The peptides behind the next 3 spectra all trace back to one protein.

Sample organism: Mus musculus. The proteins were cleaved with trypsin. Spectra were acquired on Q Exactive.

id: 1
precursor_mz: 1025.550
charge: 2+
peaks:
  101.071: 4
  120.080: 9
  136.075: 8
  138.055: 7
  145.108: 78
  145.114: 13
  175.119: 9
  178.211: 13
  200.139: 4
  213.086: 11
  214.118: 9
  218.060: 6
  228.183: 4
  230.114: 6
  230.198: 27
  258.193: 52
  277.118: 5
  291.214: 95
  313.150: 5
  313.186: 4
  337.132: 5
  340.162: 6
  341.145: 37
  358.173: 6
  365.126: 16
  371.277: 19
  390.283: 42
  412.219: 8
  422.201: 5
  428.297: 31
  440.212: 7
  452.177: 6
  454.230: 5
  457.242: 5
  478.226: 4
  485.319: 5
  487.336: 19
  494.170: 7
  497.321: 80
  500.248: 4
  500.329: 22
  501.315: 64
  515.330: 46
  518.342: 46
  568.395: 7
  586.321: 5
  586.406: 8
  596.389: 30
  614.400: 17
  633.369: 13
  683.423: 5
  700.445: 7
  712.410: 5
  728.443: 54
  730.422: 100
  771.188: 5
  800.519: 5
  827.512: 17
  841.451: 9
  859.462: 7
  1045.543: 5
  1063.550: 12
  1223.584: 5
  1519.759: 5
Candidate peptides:
1. (+144.10)-ILGSVNVC(+57.02)GFEPDQVK(+144.10): 0.99
Peak identities: Q immonium = 101.071; F immonium = 120.080; cleaved tag = 145.108; int(PD) = 213.086; int(VN) = 214.118; int(C(+57.02)G) = 218.060; a1 = 230.198; b1 = 258.193; int(FE) = 277.118; y1 = 291.214; int(VNV) = 313.186; int(PDQ) = 341.145; int(GSVN) = 358.173; int(C(+57.02)GF) = 365.126; b2 = 371.277; y2 = 390.283; b3 = 428.297; int(PDQV) = 440.212; a4 = 487.336; int(C(+57.02)GFE) = 494.170; b4-H2O = 497.321; y3-H2O = 500.329; y3-NH3 = 501.315; b4 = 515.330; y3 = 518.342; a5 = 586.406; b5-H2O = 596.389; b5 = 614.400; y4 = 633.369; a6 = 700.445; y5-H2O = 712.410; b6 = 728.443; y5 = 730.422; b7 = 827.512; y6-H2O = 841.451; y6 = 859.462; y8-H2O = 1045.543; y8 = 1063.550; y9 = 1223.584

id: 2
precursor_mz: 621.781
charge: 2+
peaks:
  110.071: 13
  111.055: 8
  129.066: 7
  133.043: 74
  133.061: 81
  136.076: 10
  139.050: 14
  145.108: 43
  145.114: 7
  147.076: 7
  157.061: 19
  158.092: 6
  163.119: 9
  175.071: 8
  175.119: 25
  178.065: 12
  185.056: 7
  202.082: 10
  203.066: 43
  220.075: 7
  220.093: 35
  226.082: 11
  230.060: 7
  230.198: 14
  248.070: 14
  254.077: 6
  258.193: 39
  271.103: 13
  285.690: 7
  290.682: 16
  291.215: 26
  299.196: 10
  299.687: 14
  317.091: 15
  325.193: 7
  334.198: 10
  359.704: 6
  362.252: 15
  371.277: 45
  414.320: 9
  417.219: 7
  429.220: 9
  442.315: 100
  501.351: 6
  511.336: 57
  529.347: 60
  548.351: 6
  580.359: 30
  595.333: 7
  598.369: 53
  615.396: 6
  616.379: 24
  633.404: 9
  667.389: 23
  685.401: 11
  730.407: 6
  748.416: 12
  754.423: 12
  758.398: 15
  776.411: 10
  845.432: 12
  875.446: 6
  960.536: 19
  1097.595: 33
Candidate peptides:
1. (+144.10)-ILASSC(+57.02)C(+57.02)SSN: 0.98
Peak identities: C(cam) immonium = 133.043; y1 = 133.061; cleaved tag = 145.108; int(SS-CO) = 147.076; int(SS-H2O) = 157.061; int(SS) = 175.071; y2-H2O = 202.082; y2-NH3 = 203.066; int(SC(+57.02)-CO) = 220.075; y2 = 220.093; int(SC(+57.02)-H2O) = 230.060; a1 = 230.198; int(SC(+57.02)) = 248.070; b1 = 258.193; b2 = 371.277; a3 = 414.320; b3 = 442.315; a4 = 501.351; b4-H2O = 511.336; b4 = 529.347; b5-H2O = 598.369; b5 = 616.379; a6 = 748.416; b6-H2O = 758.398; b6 = 776.411

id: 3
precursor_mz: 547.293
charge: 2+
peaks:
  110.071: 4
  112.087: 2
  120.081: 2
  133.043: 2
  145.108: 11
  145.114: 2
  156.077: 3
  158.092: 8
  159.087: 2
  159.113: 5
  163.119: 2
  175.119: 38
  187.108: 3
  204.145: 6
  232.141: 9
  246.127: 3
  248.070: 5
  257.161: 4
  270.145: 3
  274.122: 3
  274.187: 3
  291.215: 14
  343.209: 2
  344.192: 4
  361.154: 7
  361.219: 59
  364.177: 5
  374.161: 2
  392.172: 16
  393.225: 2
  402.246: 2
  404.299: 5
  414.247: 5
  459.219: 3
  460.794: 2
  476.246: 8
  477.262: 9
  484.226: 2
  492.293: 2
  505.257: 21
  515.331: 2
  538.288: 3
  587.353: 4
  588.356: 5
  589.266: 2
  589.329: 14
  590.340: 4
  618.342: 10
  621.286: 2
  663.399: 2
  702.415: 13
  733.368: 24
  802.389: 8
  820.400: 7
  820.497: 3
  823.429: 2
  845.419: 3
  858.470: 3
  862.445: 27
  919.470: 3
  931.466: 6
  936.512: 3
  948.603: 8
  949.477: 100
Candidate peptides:
1. (+144.10)-SC(+57.02)LLDSVR: 0.99
Peak identities: R-NH3 immonium = 112.087; C(cam) immonium = 133.043; cleaved tag = 145.108; y1-NH3 = 158.092; int(SV-CO) = 159.113; y1 = 175.119; int(SV) = 187.108; a1 = 204.145; b1 = 232.141; int(C(+57.02)L-CO) = 246.127; y2-NH3 = 257.161; int(C(+57.02)L) = 274.122; y2 = 274.187; y3-H2O = 343.209; y3-NH3 = 344.192; y3 = 361.219; a2 = 364.177; b2-H2O = 374.161; b2 = 392.172; y4-NH3 = 459.219; y4 = 476.246; a3 = 477.262; b3 = 505.257; parent-H2O²⁺ = 538.288; y5 = 589.329; b4 = 618.342; y6 = 702.415; b5 = 733.368; b6-H2O = 802.389; b6 = 820.400; y7-NH3 = 845.419; y7 = 862.445; b7 = 919.470

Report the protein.
Outer dense fiber protein 1 (Odf1, Q61999).

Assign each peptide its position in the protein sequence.
SCLLDSVR (5-12), ILASSCCSSN (101-110), ILGSVNVCGFEPDQVK (111-126).

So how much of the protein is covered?
The coverage comes to 34 of 247 residues, or 14%.